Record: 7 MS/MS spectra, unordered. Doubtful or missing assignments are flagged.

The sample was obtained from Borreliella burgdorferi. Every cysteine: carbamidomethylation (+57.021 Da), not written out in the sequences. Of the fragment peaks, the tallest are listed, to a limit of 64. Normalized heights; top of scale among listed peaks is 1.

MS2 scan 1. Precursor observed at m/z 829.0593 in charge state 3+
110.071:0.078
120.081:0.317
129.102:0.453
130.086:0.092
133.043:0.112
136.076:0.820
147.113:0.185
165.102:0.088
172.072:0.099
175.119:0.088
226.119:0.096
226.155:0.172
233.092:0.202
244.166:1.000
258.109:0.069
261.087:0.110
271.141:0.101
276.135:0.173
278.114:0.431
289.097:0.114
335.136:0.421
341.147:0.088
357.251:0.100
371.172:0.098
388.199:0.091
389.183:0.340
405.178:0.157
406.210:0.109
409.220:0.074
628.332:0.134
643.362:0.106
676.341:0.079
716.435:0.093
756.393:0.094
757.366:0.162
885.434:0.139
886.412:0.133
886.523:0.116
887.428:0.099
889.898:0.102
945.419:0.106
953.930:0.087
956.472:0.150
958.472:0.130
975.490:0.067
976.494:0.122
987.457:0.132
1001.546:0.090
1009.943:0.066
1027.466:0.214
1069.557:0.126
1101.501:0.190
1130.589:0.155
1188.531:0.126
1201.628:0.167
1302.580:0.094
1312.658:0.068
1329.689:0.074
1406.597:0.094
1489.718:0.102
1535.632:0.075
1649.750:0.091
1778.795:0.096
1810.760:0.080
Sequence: KAEDALQEALNNSNTQ(+0.98)GYQYAR (confident, 98%)
Mass error: +1.8 ppm | Intensity explained: 25% | Order not shown by the fragments: K1-L6, G17-Q19, Y20-A21
Interpreted peaks:
110.071:0.078 "?"
120.081:0.317 "?"
129.102:0.453 "?"
130.086:0.092 "?"
133.043:0.112 "?"
136.076:0.820 "imm. Y"
147.113:0.185 "?"
165.102:0.088 "?"
172.072:0.099 "?"
175.119:0.088 "y1"
226.119:0.096 "?"
226.155:0.172 "?"
233.092:0.202 "?"
244.166:1.000 "?"
258.109:0.069 "?"
261.087:0.110 "?"
271.141:0.101 "?"
276.135:0.173 "?"
278.114:0.431 "?"
289.097:0.114 "?"
335.136:0.421 "?"
341.147:0.088 "?"
357.251:0.100 "?"
371.172:0.098 "?"
388.199:0.091 "?"
389.183:0.340 "?"
405.178:0.157 "?"
406.210:0.109 "?"
409.220:0.074 "y3"
628.332:0.134 "b6"
643.362:0.106 "?"
676.341:0.079 "?"
716.435:0.093 "?"
756.393:0.094 "b7"
757.366:0.162 "y6"
885.434:0.139 "b8"
886.412:0.133 "y7"
886.523:0.116 "?"
887.428:0.099 "y7 iso1"
889.898:0.102 "?"
945.419:0.106 "?"
953.930:0.087 "?"
956.472:0.150 "b9"
958.472:0.130 "?"
975.490:0.067 "?"
976.494:0.122 "?"
987.457:0.132 "y8"
1001.546:0.090 "?"
1009.943:0.066 "?"
1027.466:0.214 "?"
1069.557:0.126 "b10"
1101.501:0.190 "y9"
1130.589:0.155 "?"
1188.531:0.126 "y10"
1201.628:0.167 "?"
1302.580:0.094 "y11"
1312.658:0.068 "?"
1329.689:0.074 "?"
1406.597:0.094 "?"
1489.718:0.102 "?"
1535.632:0.075 "?"
1649.750:0.091 "?"
1778.795:0.096 "?"
1810.760:0.080 "?"

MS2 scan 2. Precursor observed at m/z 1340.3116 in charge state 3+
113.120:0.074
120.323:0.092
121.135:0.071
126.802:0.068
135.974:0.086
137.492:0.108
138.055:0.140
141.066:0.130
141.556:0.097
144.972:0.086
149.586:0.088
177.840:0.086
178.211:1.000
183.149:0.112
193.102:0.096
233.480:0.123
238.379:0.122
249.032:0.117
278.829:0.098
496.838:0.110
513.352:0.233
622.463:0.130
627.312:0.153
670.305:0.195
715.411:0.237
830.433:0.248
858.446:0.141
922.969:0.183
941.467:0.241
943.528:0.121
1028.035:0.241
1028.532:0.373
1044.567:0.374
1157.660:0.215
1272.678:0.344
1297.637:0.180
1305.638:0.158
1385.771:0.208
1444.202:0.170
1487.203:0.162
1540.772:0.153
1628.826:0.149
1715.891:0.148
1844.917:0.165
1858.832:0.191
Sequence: unidentified

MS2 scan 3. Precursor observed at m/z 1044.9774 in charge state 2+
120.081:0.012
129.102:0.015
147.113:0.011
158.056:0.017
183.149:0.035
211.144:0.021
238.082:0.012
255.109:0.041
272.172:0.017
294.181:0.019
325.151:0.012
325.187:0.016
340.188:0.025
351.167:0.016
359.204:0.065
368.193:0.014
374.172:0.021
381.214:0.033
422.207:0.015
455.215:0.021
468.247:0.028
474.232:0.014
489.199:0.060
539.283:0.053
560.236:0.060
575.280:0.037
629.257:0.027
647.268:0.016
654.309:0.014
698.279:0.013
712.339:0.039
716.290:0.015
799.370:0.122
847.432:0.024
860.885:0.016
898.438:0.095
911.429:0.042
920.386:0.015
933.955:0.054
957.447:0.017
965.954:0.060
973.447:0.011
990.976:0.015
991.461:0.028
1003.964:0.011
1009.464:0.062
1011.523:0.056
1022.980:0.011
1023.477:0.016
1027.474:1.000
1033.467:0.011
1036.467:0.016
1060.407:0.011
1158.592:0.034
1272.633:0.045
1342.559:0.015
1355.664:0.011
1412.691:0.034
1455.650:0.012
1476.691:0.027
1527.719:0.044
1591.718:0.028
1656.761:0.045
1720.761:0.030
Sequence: unknown

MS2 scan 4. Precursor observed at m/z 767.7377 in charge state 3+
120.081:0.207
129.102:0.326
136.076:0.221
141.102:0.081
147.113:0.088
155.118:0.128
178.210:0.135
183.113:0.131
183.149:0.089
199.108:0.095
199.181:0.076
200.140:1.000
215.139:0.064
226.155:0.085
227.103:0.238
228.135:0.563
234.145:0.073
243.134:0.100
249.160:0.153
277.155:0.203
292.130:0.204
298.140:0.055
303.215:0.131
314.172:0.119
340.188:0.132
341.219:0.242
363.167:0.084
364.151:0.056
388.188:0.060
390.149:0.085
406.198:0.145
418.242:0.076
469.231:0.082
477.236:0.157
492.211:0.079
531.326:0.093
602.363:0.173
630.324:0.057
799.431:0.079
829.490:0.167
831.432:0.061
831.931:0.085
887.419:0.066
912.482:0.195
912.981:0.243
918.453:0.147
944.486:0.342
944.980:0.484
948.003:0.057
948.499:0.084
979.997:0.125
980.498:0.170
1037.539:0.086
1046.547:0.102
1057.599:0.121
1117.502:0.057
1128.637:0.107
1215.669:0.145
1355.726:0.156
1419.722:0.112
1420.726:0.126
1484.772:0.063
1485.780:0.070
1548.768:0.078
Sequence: NIIAPELEGM(+15.99)SALN(+0.98)QVAIDRK picked at isotope +2 (confident, 98%)
Intensity explained: 50% | Order not shown by the fragments: N1-I2, A4-E6, G9-M10, L13-N14, Q15-V16
Interpreted peaks:
120.081:0.207 "?"
129.102:0.326 "y1-H2O"
136.076:0.221 "?"
141.102:0.081 "?"
147.113:0.088 "y1"
155.118:0.128 "?"
178.210:0.135 "?"
183.113:0.131 "?"
183.149:0.089 "?"
199.108:0.095 "?"
199.181:0.076 "?"
200.140:1.000 "a2"
215.139:0.064 "?"
226.155:0.085 "?"
227.103:0.238 "?"
228.135:0.563 "b2"
234.145:0.073 "?"
243.134:0.100 "?"
249.160:0.153 "?"
277.155:0.203 "?"
292.130:0.204 "?"
298.140:0.055 "APE internal"
303.215:0.131 "y2"
314.172:0.119 "?"
340.188:0.132 "PEL internal"
341.219:0.242 "b3"
363.167:0.084 "?"
364.151:0.056 "?"
388.188:0.060 "?"
390.149:0.085 "?"
406.198:0.145 "?"
418.242:0.076 "y3"
469.231:0.082 "PELE internal"
477.236:0.157 "?"
492.211:0.079 "?"
531.326:0.093 "y4"
602.363:0.173 "y5"
630.324:0.057 "?"
799.431:0.079 "y15-CH4SO^2"
829.490:0.167 "y7"
831.432:0.061 "y15^2"
831.931:0.085 "y15^2 iso1"
887.419:0.066 "?"
912.482:0.195 "?"
912.981:0.243 "?"
918.453:0.147 "?"
944.486:0.342 "?"
944.980:0.484 "?"
948.003:0.057 "y18-CH4SO^2"
948.499:0.084 "y18-CH4SO^2 iso1"
979.997:0.125 "y18^2"
980.498:0.170 "y18^2 iso1"
1037.539:0.086 "?"
1046.547:0.102 "?"
1057.599:0.121 "y9"
1117.502:0.057 "?"
1128.637:0.107 "y10"
1215.669:0.145 "y11"
1355.726:0.156 "y13-CH4SO"
1419.722:0.112 "y13"
1420.726:0.126 "y13 iso1"
1484.772:0.063 "y14-CH4SO"
1485.780:0.070 "y14-CH4SO iso1"
1548.768:0.078 "y14"

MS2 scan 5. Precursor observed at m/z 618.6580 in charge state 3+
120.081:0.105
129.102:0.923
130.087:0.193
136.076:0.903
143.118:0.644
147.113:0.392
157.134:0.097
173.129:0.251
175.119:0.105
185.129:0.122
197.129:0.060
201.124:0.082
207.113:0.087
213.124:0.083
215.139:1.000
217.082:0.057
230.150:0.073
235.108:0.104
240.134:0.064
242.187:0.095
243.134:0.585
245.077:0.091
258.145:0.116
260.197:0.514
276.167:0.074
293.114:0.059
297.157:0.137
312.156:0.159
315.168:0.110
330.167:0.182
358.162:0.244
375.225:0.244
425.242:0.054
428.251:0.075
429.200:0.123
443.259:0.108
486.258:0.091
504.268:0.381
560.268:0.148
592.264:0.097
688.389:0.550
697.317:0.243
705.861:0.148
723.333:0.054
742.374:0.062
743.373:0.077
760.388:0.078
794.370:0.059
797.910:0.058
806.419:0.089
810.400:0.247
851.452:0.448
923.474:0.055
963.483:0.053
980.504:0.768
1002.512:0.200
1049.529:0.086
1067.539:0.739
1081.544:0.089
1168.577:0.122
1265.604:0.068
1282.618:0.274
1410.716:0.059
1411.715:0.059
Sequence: LESIKNSTEYAIEN(+0.98)LK picked at isotope +1 (confident, 99%)
Intensity explained: 72% | Order not shown by the fragments: L1-E2, A11-I12
Interpreted peaks:
120.081:0.105 "?"
129.102:0.923 "y1-H2O"
130.087:0.193 "y1-NH3"
136.076:0.903 "imm. Y"
143.118:0.644 "?"
147.113:0.392 "y1"
157.134:0.097 "AI-CO internal"
173.129:0.251 "SI-CO internal"
175.119:0.105 "?"
185.129:0.122 "AI internal"
197.129:0.060 "?"
201.124:0.082 "SI internal"
207.113:0.087 "YA-CO internal"
213.124:0.083 "?"
215.139:1.000 "a2"
217.082:0.057 "ES internal"
230.150:0.073 "?"
235.108:0.104 "YA internal"
240.134:0.064 "?"
242.187:0.095 "y2-H2O"
243.134:0.585 "b2"
245.077:0.091 "EN(+0.98) internal"
258.145:0.116 "?"
260.197:0.514 "y2"
276.167:0.074 "?"
293.114:0.059 "EY internal"
297.157:0.137 "?"
312.156:0.159 "b3-H2O"
315.168:0.110 "?"
330.167:0.182 "b3"
358.162:0.244 "IEN(+0.98) internal"
375.225:0.244 "y3"
425.242:0.054 "b4-H2O"
428.251:0.075 "?"
429.200:0.123 "AIEN(+0.98) internal"
443.259:0.108 "SIKN internal"
486.258:0.091 "y4-H2O"
504.268:0.381 "y4"
560.268:0.148 "?"
592.264:0.097 "?"
688.389:0.550 "y6"
697.317:0.243 "?"
705.861:0.148 "y12^2"
723.333:0.054 "?"
742.374:0.062 "?"
743.373:0.077 "?"
760.388:0.078 "?"
794.370:0.059 "?"
797.910:0.058 "?"
806.419:0.089 "?"
810.400:0.247 "?"
851.452:0.448 "y7"
923.474:0.055 "?"
963.483:0.053 "?"
980.504:0.768 "y8"
1002.512:0.200 "b9"
1049.529:0.086 "?"
1067.539:0.739 "?"
1081.544:0.089 "y9"
1168.577:0.122 "y10"
1265.604:0.068 "y11-NH3"
1282.618:0.274 "y11"
1410.716:0.059 "y12"
1411.715:0.059 "y12 iso1"

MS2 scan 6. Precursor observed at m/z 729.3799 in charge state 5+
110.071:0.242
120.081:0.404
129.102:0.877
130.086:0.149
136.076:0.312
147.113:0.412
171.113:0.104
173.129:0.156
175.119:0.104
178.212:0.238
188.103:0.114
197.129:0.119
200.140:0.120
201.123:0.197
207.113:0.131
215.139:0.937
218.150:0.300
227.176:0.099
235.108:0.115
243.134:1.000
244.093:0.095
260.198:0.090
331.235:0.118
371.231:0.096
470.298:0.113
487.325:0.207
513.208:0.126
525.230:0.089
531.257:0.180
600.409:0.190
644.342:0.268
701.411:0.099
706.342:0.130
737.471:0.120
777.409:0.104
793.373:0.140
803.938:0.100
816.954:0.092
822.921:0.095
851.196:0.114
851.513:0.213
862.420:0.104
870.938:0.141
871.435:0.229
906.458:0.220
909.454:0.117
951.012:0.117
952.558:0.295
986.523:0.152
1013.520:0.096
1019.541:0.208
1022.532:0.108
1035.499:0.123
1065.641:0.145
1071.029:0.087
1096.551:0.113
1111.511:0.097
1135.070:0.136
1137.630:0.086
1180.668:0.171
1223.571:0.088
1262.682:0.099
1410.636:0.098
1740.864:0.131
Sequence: no confident match

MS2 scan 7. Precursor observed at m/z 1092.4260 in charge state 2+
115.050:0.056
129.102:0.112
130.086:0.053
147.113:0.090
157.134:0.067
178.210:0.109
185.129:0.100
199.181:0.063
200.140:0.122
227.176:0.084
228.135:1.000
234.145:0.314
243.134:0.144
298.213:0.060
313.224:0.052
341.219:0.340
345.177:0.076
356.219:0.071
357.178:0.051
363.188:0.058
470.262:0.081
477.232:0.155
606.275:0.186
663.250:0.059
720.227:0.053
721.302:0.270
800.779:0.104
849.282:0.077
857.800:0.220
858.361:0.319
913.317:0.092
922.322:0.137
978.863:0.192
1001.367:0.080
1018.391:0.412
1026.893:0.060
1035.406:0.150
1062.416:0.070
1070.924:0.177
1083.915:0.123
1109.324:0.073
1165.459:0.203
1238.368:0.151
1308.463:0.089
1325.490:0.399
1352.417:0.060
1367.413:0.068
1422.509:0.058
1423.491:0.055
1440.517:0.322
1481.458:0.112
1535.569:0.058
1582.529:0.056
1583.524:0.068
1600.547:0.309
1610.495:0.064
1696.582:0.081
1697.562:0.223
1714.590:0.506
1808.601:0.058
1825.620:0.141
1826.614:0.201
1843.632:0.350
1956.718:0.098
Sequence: (+42.01)-ALLENCDCFCHDENESK picked at isotope +1 (confident, 99%)
Intensity explained: 70% | Order not shown by the fragments: none
Interpreted peaks:
115.050:0.056 "?"
129.102:0.112 "y1-H2O"
130.086:0.053 "y1-NH3"
147.113:0.090 "y1"
157.134:0.067 "?"
178.210:0.109 "?"
185.129:0.100 "?"
199.181:0.063 "LL-CO internal"
200.140:0.122 "?"
227.176:0.084 "LL internal"
228.135:1.000 "?"
234.145:0.314 "y2"
243.134:0.144 "LE internal"
298.213:0.060 "?"
313.224:0.052 "?"
341.219:0.340 "?"
345.177:0.076 "y3-H2O"
356.219:0.071 "LLE internal"
357.178:0.051 "LEN internal"
363.188:0.058 "y3"
470.262:0.081 "LLEN internal"
477.232:0.155 "y4"
606.275:0.186 "y5"
663.250:0.059 "y10^2"
720.227:0.053 "?"
721.302:0.270 "y6"
800.779:0.104 "y12^2"
849.282:0.077 "y13-NH3^2"
857.800:0.220 "y13^2"
858.361:0.319 "b7"
913.317:0.092 "y14-H2O^2"
922.322:0.137 "y14^2"
978.863:0.192 "y15^2"
1001.367:0.080 "b8-NH3"
1018.391:0.412 "b8"
1026.893:0.060 "y16-NH3^2"
1035.406:0.150 "y16^2"
1062.416:0.070 "?"
1070.924:0.177 "?"
1083.915:0.123 "?"
1109.324:0.073 "?"
1165.459:0.203 "b9"
1238.368:0.151 "?"
1308.463:0.089 "b10-NH3"
1325.490:0.399 "b10"
1352.417:0.060 "?"
1367.413:0.068 "?"
1422.509:0.058 "y11-H2O"
1423.491:0.055 "y11-NH3"
1440.517:0.322 "y11"
1481.458:0.112 "?"
1535.569:0.058 "?"
1582.529:0.056 "y12-H2O"
1583.524:0.068 "y12-NH3"
1600.547:0.309 "y12"
1610.495:0.064 "?"
1696.582:0.081 "y13-H2O"
1697.562:0.223 "y13-NH3"
1714.590:0.506 "y13"
1808.601:0.058 "?"
1825.620:0.141 "y14-H2O"
1826.614:0.201 "y14-NH3"
1843.632:0.350 "y14"
1956.718:0.098 "y15"